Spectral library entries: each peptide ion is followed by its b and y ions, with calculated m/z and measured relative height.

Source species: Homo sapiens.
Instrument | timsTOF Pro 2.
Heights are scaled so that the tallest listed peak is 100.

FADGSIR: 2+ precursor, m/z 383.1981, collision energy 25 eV
219.113:9% [b2]
288.203:32% [y2]
334.140:17% [b3]
432.257:34% [y4]
547.283:24% [y5]
618.321:100% [y6]

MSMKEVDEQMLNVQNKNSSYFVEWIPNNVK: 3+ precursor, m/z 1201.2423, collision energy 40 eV
571.320:32% [y5]
706.326:50% [b6]
870.483:15% [y7]
999.526:43% [y8]
1179.032:74% [b20++]
1302.101:100% [b22++]
1621.751:74% [b27++]

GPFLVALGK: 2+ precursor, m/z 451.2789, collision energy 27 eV
204.134:20% [y2]
302.150:24% [b3]
317.218:35% [y3]
388.255:45% [y4]
415.234:17% [b4]
487.324:100% [y5]
514.302:14% [b5]
600.408:61% [y6]
698.424:12% [b7]
747.476:96% [y7]
844.529:6% [y8]

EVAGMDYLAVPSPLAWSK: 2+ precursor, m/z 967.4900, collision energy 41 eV
420.224:85% [y3]
488.217:54% [b5]
603.244:77% [b6]
766.308:46% [b7]
788.430:100% [y7]
879.392:44% [b8]
885.483:88% [y8]
950.429:69% [b9]
984.551:90% [y9]
1049.497:21% [b10]
1055.588:83% [y10]
1168.672:38% [y11]
1331.736:44% [y12]
1514.756:79% [b15]

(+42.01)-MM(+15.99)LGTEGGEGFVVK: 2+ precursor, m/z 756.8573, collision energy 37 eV
246.181:39% [y2]
321.094:76% [b2]
345.250:17% [y3]
434.178:52% [b3]
491.199:27% [b4]
492.318:37% [y4]
549.340:26% [y5]
592.247:40% [b5]
678.382:29% [y6]
721.290:26% [b6]
735.404:29% [y7]
778.311:33% [b7]
792.425:74% [y8]
835.332:42% [b8]
921.468:86% [y9]
964.375:13% [b9]
1021.396:34% [b10]
1022.515:37% [y10]
1079.537:100% [y11]
1168.465:19% [b11]
1192.621:28% [y12]

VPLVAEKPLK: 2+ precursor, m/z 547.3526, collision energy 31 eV
310.213:59% [b3]
357.250:68% [y3]
409.281:64% [b4]
480.318:28% [b5]
485.345:72% [y4]
614.387:71% [y5]
685.424:12% [y6]
737.456:79% [b7]
784.493:14% [y7]
897.577:65% [y8]
947.592:78% [b9]
994.630:100% [y9]

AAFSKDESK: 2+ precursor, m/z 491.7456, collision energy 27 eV
363.187:73% [y3]
606.309:48% [y5]
693.341:20% [y6]
836.378:65% [b8]
840.410:100% [y7]

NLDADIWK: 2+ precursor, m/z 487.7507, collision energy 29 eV
228.134:28% [b2]
333.192:51% [y2]
446.276:57% [y3]
561.303:66% [y4]
632.340:26% [y5]
642.309:7% [b6]
747.367:100% [y6]
828.389:22% [b7]
860.451:33% [y7]

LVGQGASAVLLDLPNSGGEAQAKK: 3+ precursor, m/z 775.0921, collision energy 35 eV
213.160:25% [b2]
275.208:21% [y2]
346.245:31% [y3]
398.240:44% [b4]
438.233:41% [y9++]
455.261:18% [b5]
474.303:5% [y4]
526.298:38% [b6]
543.781:98% [y11++]
545.341:20% [y5]
600.323:36% [y12++]
613.330:5% [b7]
657.836:23% [y13++]
684.367:35% [b8]
731.405:28% [y7]
770.920:23% [y15++]
783.436:48% [b9]
788.426:11% [y8]
820.454:37% [y16++]
855.973:26% [y17++]
875.458:19% [y9]
896.520:12% [b10]
899.489:61% [y18++]
935.007:42% [y19++]
963.518:25% [y20++]
989.501:23% [y10]
1027.547:27% [y21++]
1056.058:100% [y22++]
1086.554:27% [y11]
1105.592:19% [y23++]
1124.631:22% [b12]
1199.638:13% [y12]
1237.715:25% [b13]
1314.665:24% [y13]

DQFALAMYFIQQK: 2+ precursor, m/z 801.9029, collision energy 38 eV
244.093:100% [b2]
275.171:23% [y2]
391.161:66% [b3]
403.230:25% [y3]
462.198:75% [b4]
516.314:28% [y4]
575.282:36% [b5]
646.320:37% [b6]
663.382:53% [y5]
777.360:24% [b7]
826.446:85% [y6]
940.423:17% [b8]
957.486:25% [y7]
1028.523:52% [y8]
1087.492:19% [b9]
1141.607:78% [y9]
1212.645:42% [y10]
1359.713:12% [y11]

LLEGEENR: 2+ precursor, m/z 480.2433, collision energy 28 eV
227.175:4% [b2]
289.162:5% [y2]
356.218:2% [b3]
413.239:1% [b4]
418.204:6% [y3]
542.282:1% [b5]
547.247:4% [y4]
604.269:45% [y5]
671.325:1% [b6]
733.311:100% [y6]
785.368:1% [b7]
846.395:35% [y7]

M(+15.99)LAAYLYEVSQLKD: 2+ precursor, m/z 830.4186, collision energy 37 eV
261.127:78% [b2]
262.140:68% [y2]
332.164:28% [b3]
403.201:100% [b4]
503.282:43% [y4]
566.264:77% [b5]
590.314:44% [y5]
679.348:58% [b6]
689.383:41% [y6]
818.425:36% [y7]
842.412:38% [b7]
971.454:79% [b8]
981.489:55% [y8]
1070.523:39% [b9]
1094.573:69% [y9]
1157.555:44% [b10]
1257.636:37% [y10]
1285.613:41% [b11]
1328.673:48% [y11]
1398.697:21% [b12]
1399.710:44% [y12]

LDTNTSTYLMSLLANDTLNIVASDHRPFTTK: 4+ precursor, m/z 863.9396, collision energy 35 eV
330.166:6% [b3]
443.748:45% [y7++]
444.209:43% [b4]
545.257:25% [b5]
580.296:38% [y10++]
629.831:56% [y11++]
632.289:35% [b6]
733.336:24% [b7]
743.394:28% [y13++]
749.430:24% [y6]
799.936:34% [y14++]
850.460:29% [y15++]
886.489:34% [y7]
896.400:28% [b8]
907.973:59% [y16++]
964.995:100% [y17++]
1000.513:72% [y18++]
1001.516:42% [y8]
1009.484:15% [b9]
1057.055:45% [y19++]
1088.548:8% [y9]
1113.598:21% [y20++]
1140.524:14% [b10]
1157.114:19% [y21++]
1222.634:28% [y22++]
1227.556:35% [b11]
1258.654:14% [y11]
1340.640:19% [b12]